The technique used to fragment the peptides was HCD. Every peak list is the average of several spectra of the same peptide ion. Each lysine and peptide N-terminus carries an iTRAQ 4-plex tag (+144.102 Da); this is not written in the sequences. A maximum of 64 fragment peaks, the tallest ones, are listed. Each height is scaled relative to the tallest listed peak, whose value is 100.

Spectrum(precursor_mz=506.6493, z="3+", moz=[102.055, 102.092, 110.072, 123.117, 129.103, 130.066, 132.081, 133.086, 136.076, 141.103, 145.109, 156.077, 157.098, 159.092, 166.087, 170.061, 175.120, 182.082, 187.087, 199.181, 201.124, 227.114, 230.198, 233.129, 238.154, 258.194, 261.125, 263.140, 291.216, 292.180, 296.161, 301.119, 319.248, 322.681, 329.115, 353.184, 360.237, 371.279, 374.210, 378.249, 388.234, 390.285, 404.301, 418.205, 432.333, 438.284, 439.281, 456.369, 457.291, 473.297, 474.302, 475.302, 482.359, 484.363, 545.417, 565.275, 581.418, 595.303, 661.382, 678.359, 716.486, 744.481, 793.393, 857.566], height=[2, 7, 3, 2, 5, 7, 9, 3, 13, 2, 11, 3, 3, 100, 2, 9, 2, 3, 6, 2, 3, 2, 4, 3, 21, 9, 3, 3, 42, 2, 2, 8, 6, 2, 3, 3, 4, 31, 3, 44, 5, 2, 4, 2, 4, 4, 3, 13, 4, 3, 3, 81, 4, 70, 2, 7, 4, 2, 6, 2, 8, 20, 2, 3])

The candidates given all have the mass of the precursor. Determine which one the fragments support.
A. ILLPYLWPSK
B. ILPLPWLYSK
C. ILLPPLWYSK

Final answer: A, ILLPYLWPSK. b and y ions matched to peaks: 11 for A, 5 for B and 6 for C.

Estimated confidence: near certain
Annotated peaks: Y immonium = 136.076, intact tag = 145.109, W immonium = 159.092, a1 = 230.198, int(PY-CO) = 233.129, y3++ = 238.154, b1 = 258.194, int(PY) = 261.125, y1 = 291.216, y4-NH3++ = 322.681, y2-H2O = 360.237, b2 = 371.279, int(LPY) = 374.210, y2 = 378.249, a3 = 456.369, y3-H2O = 457.291, y3 = 475.302, b3 = 484.363, b4 = 581.418, y4 = 661.382, a5 = 716.486, b5 = 744.481, b6 = 857.566